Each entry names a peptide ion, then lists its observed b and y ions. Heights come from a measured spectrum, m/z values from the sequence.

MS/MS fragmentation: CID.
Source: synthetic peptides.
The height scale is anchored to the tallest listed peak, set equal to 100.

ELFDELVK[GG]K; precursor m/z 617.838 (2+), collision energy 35
<peaks>
243.134 <16> b2
389.251 <98> y2
390.202 <16> b3
488.319 <100> y3
496.774 <80> y7^2
505.229 <16> b4
544.785 <2> b8^2
553.316 <12> y8^2
601.403 <61> y4
634.272 <6> b5
730.446 <78> y5
747.356 <14> b6
845.473 <75> y6
846.424 <41> b7
992.541 <63> y7
1088.562 <20> b8
</peaks>

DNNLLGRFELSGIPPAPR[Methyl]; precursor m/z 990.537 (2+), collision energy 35
<peaks>
551.330 <11> y5
664.414 <1> y6
721.436 <2> y7
762.438 <2> y14^2
783.411 <2> b7
808.468 <2> y8
818.980 <2> y15^2
876.002 <9> y16^2
921.552 <8> y9
933.023 <100> y17^2
1050.594 <2> y10
1059.522 <6> b9
1172.606 <1> b10
1197.663 <4> y11
1316.659 <3> b12
1429.743 <16> b13
1694.886 <3> b16
</peaks>

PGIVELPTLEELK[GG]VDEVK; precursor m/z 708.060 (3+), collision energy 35
<peaks>
245.629 <1> y4^2
246.181 <16> y2
268.166 <18> b3
367.234 <20> b4
375.224 <11> y3
416.232 <8> y6^2
472.774 <10> y7^2
490.251 <36> y4
496.277 <21> b5
537.295 <5> y8^2
589.319 <57> y5
601.817 <4> y9^2
609.361 <59> b6
658.359 <9> y10^2
757.409 <89> y12^2
767.430 <3> b13^2
807.461 <14> b8
813.951 <55> y13^2
816.964 <2> b14^2
831.457 <50> y6
874.477 <8> b15^2
878.472 <47> y14^2
920.545 <24> b9
928.007 <100> y15^2
938.999 <11> b16^2
944.541 <23> y7
984.549 <21> y16^2
988.533 <8> b17^2
1013.059 <31> y17^2
1049.588 <22> b10
1073.584 <18> y8
1178.630 <22> b11
1202.626 <13> y9
1291.714 <13> b12
1315.710 <1> y10
1416.758 <1> y11
1513.811 <5> y12
</peaks>

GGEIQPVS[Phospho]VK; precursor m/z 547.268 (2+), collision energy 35
<peaks>
244.093 <18> b3
246.181 <2> y2
357.177 <34> b4
369.183 <2> y6^2
413.180 <26> y3
425.725 <8> y7^2
485.235 <52> b5
490.247 <6> y8^2
512.248 <6> y4
518.757 <8> y9^2
609.301 <100> y5
681.357 <21> b7
737.359 <27> y6
850.443 <18> y7
947.423 <6> b9
</peaks>

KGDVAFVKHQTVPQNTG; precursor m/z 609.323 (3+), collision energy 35
<peaks>
301.151 <1> b3
471.256 <1> b5
491.777 <2> b9^2
516.241 <31> y5
555.806 <5> b10^2
618.325 <1> b6
655.864 <100> b12^2
704.391 <3> b13^2
717.393 <4> b7
763.410 <3> y14^2
768.420 <31> b14^2
825.442 <30> b15^2
845.488 <3> b8
849.434 <8> y16^2
</peaks>

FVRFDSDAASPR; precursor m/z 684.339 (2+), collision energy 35
<peaks>
247.144 <1> b2
272.172 <4> y2
359.204 <2> y3
403.245 <7> b3
430.241 <3> y4
483.220 <5> y9^2
501.278 <99> y5
550.314 <3> b4
561.270 <4> y10^2
610.805 <3> y11^2
616.305 <3> y6
665.341 <41> b5
703.337 <44> y7
818.364 <10> y8
867.400 <100> b7
938.437 <4> b8
965.432 <20> y9
1009.474 <8> b9
1096.506 <14> b10
1193.559 <3> b11
</peaks>

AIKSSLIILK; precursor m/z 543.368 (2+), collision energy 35
<peaks>
185.128 <5> b2
260.197 <11> y2
313.223 <4> b3
357.231 <1> b7^2
373.281 <9> y3
400.255 <8> b4
413.773 <2> b8^2
451.308 <100> y8^2
470.315 <2> b9^2
486.365 <9> y4
487.287 <5> b5
507.850 <14> y9^2
599.449 <4> y5
600.372 <5> b6
686.481 <20> y6
713.456 <11> b7
773.513 <88> y7
826.540 <15> b8
901.608 <38> y8
939.624 <13> b9
</peaks>

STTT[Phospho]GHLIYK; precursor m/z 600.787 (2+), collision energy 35
<peaks>
189.087 <11> b2
290.135 <2> b3
310.176 <100> y2
333.118 <2> b6^2
337.205 <16> y5^2
365.716 <17> y6^2
389.660 <29> b7^2
423.260 <62> y3
446.202 <2> b8^2
456.223 <7> y7^2
471.149 <15> b4
506.747 <89> y8^2
527.734 <7> b9^2
528.170 <14> b5
536.344 <72> y4
557.271 <30> y9^2
665.229 <23> b6
673.403 <33> y5
730.425 <98> y6
778.313 <37> b7
891.397 <97> b8
911.439 <16> y7
1012.486 <31> y8
1054.460 <47> b9
</peaks>

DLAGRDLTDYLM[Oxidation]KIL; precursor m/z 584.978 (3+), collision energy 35
<peaks>
229.118 <6> b2
245.186 <4> y2
300.155 <2> b3
317.204 <2> y5^2
357.177 <3> b4
373.281 <3> y3
398.736 <5> y6^2
421.722 <2> b8^2
456.249 <5> y7^2
479.235 <5> b9^2
506.773 <6> y8^2
513.278 <3> b5
520.316 <58> y4
560.767 <12> b10^2
563.315 <10> y9^2
617.309 <8> b11^2
633.400 <7> y5
690.827 <6> b12^2
698.879 <2> y11^2
727.390 <9> y12^2
741.389 <3> b7
754.874 <33> b13^2
762.908 <37> y13^2
796.464 <4> y6
811.416 <100> b14^2
819.450 <1> y14^2
842.437 <4> b8
911.491 <2> y7
957.464 <3> b9
1120.527 <2> b10
</peaks>

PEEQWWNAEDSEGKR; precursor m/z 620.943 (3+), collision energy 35
<peaks>
175.119 <1> y1
180.621 <1> y3^2
227.103 <23> b2
245.143 <6> y4^2
288.659 <10> y5^2
303.214 <9> y2
346.172 <8> y6^2
356.145 <16> b3
360.235 <14> y3
410.693 <4> y7^2
446.212 <6> y8^2
484.204 <23> b4
489.278 <11> y4
503.233 <24> y9^2
576.310 <34> y5
596.273 <32> y10^2
670.283 <24> b5
689.313 <29> y11^2
691.337 <32> y6
753.342 <23> y12^2
817.863 <100> y13^2
820.380 <32> y7
843.855 <4> b14^2
856.362 <15> b6
882.385 <47> y14^2
891.417 <16> y8
970.405 <10> b7
1005.460 <14> y9
1041.443 <3> b8
1170.485 <1> b9
1191.539 <1> y10
1285.512 <5> b10
</peaks>

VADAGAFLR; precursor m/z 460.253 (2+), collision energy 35
<peaks>
171.113 <28> b2
175.119 <6> y1
286.140 <27> b3
288.203 <8> y2
357.177 <39> b4
375.201 <6> y7^2
410.719 <6> y8^2
414.198 <9> b5
435.271 <24> y3
485.235 <10> b6
506.309 <15> y4
563.330 <66> y5
632.304 <4> b7
634.367 <22> y6
745.388 <4> b8
749.394 <100> y7
820.431 <13> y8
</peaks>

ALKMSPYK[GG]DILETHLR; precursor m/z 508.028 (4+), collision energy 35
<peaks>
157.115 <6> b3^2
175.119 <3> y1
185.128 <4> b2
213.135 <4> y3^2
219.122 <1> y5^3
263.658 <18> y4^2
288.203 <9> y2
313.223 <2> b3
314.678 <2> b6^2
328.180 <2> y5^2
384.722 <18> y6^2
396.210 <2> b7^2
413.567 <18> y9^3
421.225 <2> b10^3
425.262 <11> y3
441.264 <19> y7^2
444.264 <7> b4
467.921 <2> y10^3
498.777 <48> y8^2
500.272 <37> y11^3
501.934 <3> b12^3
517.279 <6> b8^2
526.310 <15> y4
529.283 <7> y12^3
531.296 <18> b5
535.617 <1> b13^3
572.963 <12> y13^3
574.792 <5> b9^2
581.303 <3> b14^3
615.661 <100> y14^3
618.998 <1> b15^3
619.846 <37> y9^2
628.349 <6> b6
631.334 <4> b10^2
653.356 <8> y15^3
655.352 <20> y5
687.876 <4> b11^2
701.378 <10> y10^2
749.904 <9> y11^2
752.397 <6> b12^2
768.436 <10> y6
791.412 <7> b7
793.420 <5> y12^2
802.921 <3> b13^2
858.941 <2> y13^2
881.520 <1> y7
</peaks>

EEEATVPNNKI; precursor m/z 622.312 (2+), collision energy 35
<peaks>
260.197 <2> y2
374.240 <1> y3
393.229 <2> y7^2
459.172 <2> b4
488.283 <2> y4
556.765 <5> b10^2
557.791 <3> y10^2
560.220 <4> b5
585.336 <100> y5
659.288 <17> b6
684.404 <9> y6
785.452 <6> y7
856.489 <3> y8
984.427 <1> b9
985.531 <3> y9
</peaks>